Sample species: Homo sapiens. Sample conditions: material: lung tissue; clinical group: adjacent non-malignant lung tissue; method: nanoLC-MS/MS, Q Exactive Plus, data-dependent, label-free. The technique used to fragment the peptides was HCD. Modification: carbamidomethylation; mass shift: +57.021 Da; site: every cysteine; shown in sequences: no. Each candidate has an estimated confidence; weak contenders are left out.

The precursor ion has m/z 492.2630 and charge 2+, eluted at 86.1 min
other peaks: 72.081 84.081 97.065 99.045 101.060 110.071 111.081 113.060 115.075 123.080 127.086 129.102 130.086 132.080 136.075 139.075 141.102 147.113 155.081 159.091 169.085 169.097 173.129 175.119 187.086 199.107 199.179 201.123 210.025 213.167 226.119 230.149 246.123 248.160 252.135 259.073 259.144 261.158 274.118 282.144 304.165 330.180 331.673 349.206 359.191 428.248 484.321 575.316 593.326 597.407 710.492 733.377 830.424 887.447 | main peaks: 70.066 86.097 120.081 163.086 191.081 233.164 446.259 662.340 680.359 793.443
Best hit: [+43.0058]-FLSFPTTK (0.99)
Modifications: carbamylation on the N-terminus | Formula: C47H70N10O13 | From protein: Hemoglobin subunit alpha (HBA1, P69905) | Residues: 34-41 | Organism: Homo sapiens | Neutral mass: 982.511 Da | Order taken from the database: none
Interpreted peaks: imm P = 70.066 | imm K-NH3 = 84.081 | imm L/I = 86.097 | imm F = 120.081 | y1-H2O = 129.102 | y1-NH3 = 130.086 | y1 = 147.113 | a1 = 163.086 | int(LS-CO) = 173.129 | b1 = 191.081 | int(PT) = 199.107 | int(LS) = 201.123 | y2-H2O = 230.149 | y2 = 248.160 | b2 = 304.165 | y3 = 349.206 | y4-H2O = 428.248 | y4 = 446.259 | y5-H2O = 575.316 | y5 = 593.326 | y6 = 680.359 | y7 = 793.443